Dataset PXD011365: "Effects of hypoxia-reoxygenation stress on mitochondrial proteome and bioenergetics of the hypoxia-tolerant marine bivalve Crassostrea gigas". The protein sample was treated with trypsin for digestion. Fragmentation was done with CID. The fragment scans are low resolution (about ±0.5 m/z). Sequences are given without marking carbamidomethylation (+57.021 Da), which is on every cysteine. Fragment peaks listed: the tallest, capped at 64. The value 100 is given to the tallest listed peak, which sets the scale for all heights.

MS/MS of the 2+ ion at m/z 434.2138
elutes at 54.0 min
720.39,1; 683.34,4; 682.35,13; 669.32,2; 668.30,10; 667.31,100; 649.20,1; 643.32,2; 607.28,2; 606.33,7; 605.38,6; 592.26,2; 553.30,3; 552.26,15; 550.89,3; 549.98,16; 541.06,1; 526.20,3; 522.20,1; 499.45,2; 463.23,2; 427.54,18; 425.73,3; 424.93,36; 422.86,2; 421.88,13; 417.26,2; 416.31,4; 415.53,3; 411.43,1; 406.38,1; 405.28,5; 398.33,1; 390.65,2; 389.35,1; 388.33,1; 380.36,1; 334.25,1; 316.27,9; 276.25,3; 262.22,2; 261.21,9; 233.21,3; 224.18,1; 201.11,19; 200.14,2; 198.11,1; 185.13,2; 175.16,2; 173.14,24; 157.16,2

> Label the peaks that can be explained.
  276.25 y2
  405.28 y3
  552.26 y4
  667.31 y5
  201.11 b2
  316.27 b3
  463.23 b4
  157.16 y1-H2O
  173.14 a2
  424.93 parent-H2O++
  406.38 y3 M+1
  553.30 y4 M+1
  668.30 y5 M+1

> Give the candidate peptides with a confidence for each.
1) SLDFETR | 99%

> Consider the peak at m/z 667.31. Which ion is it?
Assignment for m/z 667.31: y5, i.e. the last 5 residues (DFETR), charge 1+.

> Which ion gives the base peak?
The identity of the m/z 667.31 peak is y5: the last 5 residues (DFETR), charge 1+.

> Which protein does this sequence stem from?
SHC-transforming protein 1 (CGI_10004053, K1QI67), residues 62 to 68 (shared; other genes: 1).